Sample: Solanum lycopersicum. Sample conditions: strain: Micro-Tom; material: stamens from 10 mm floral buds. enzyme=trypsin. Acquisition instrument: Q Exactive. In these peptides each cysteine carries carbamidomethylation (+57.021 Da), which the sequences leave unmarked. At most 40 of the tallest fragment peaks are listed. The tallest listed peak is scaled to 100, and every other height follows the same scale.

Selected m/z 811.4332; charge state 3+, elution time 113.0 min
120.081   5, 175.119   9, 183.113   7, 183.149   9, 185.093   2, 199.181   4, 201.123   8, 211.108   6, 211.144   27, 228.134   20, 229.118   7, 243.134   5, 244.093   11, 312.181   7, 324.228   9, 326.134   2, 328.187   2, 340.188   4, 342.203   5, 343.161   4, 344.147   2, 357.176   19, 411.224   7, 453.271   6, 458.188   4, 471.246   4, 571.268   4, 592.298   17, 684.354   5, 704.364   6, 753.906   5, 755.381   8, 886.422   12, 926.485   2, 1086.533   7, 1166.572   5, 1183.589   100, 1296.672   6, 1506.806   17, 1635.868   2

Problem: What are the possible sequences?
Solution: LNEVDIIEPLIPSIMSNLEHR
Chance of being right: 99%
Other contenders: none close

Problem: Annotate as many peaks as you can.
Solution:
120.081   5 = unassigned, 175.119   9 = y1, 183.113   7 = SI-H2O internal, 183.149   9 = PL-CO internal, 185.093   2 = PS internal, 199.181   4 = unassigned, 201.123   8 = SI internal, 211.108   6 = b2-NH3, 211.144   27 = PL internal, 228.134   20 = b2, 229.118   7 = EV internal, 243.134   5 = IE internal, 244.093   11 = NE internal, 312.181   7 = y2, 324.228   9 = PLI internal, 326.134   2 = EVD-H2O internal, 328.187   2 = VDI internal, 340.188   4 = IEP internal, 342.203   5 = DII internal, 343.161   4 = NEV internal, 344.147   2 = EVD internal, 357.176   19 = b3, 411.224   7 = unassigned, 453.271   6 = IIEP internal, 458.188   4 = NEVD internal, 471.246   4 = DIIE internal, 571.268   4 = b5, 592.298   17 = y10²⁺, 684.354   5 = b6, 704.364   6 = unassigned, 753.906   5 = y13²⁺, 755.381   8 = y6, 886.422   12 = y7, 926.485   2 = b8, 1086.533   7 = y9, 1166.572   5 = y10-NH3, 1183.589   100 = y10, 1296.672   6 = y11, 1506.806   17 = y13, 1635.868   2 = y14

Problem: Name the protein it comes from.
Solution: Coatomer subunit beta (LOC101248531, A0A3Q7IMC4), residues 123 to 143.

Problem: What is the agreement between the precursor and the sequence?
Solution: Error -0.1 ppm vs. calculated m/z 811.4333.